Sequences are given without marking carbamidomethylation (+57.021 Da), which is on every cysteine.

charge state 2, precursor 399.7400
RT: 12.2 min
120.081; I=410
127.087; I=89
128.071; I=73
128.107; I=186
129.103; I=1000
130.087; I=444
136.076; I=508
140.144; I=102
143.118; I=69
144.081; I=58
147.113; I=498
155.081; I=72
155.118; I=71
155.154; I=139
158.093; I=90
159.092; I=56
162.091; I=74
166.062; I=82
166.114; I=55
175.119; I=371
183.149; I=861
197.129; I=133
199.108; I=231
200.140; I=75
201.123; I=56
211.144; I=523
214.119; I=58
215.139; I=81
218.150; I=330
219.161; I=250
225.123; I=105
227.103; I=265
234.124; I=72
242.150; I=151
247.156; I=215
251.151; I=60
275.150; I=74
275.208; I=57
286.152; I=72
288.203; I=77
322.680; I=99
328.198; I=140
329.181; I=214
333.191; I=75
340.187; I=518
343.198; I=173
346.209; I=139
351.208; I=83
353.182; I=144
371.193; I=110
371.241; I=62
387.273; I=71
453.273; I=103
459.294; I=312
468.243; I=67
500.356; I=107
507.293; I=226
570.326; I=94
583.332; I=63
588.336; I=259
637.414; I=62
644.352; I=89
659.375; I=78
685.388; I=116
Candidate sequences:
1. (+26)-LAELQAK | 0.90
Mods: an acetaldehyde adduct on the N-terminus
Calculated mass: 797.4647 Da
Matched intensity: 51%
Order not fixed by the main ion series: none
What each peak is: y1-H2O (129.10) | y1-NH3 (130.09) | y1 (147.11) | a2 (183.15) | y2-H2O (200.14) | y2-NH3 (201.12) | b2 (211.14) | y2 (218.15) | y3-H2O (328.20) | y3-NH3 (329.18) | b3 (340.19) | y3 (346.21) | internal ELQ-H2O (353.18) | internal ELQ (371.19) | b4 (453.27) | y4 (459.29) | y5-H2O (570.33) | y5 (588.34) | y6 (659.38)

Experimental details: Derived from Homo sapiens. Sample details: strain: Panc-1; material: pancreatic ductal adenocarcinoma cells; treatment: pull-down with bait Flag-PAI-1; extract: anti-Flag immunoprecipitate. Protein digestion was performed with trypsin. Instrument = Q Exactive Plus; fragmentation = HCD.